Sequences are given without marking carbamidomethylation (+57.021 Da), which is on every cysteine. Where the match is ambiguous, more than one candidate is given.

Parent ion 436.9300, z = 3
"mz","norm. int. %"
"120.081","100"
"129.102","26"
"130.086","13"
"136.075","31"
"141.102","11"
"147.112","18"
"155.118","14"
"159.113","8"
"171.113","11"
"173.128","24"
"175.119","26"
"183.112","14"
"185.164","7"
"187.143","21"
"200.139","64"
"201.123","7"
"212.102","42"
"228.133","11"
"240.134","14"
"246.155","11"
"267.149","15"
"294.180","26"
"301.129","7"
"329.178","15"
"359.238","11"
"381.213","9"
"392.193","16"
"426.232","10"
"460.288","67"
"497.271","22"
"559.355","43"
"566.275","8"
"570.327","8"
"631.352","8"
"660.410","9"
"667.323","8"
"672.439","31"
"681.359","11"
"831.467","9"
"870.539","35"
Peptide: NLPNPTLVTIAR, 0.90
Mods: none
Chemical formula: C58H101N17O17
From protein: UPF0489 protein C5orf22 (C5orf22, Q49AR2)
Location: 389-400
Protein's organism: Homo sapiens
Observed mass: 1307.768 Da
Fragment matches:
175.119 y(1)
246.155 y(2)
359.238 y(3)
460.288 y(4)
559.355 y(5)
672.439 y(6)
870.539 y(8)
228.133 b(2)
831.467 b(8)-18
200.139 a(2)
426.232 int. NPTL

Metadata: Material from Homo sapiens was analysed. Sample conditions: run type: fraction series; strain: HEK293; material: cells; dose: 1 mg peptide; fraction: 06. Peptides were generated by digestion with trypsin. How were the ions fragmented? By HCD.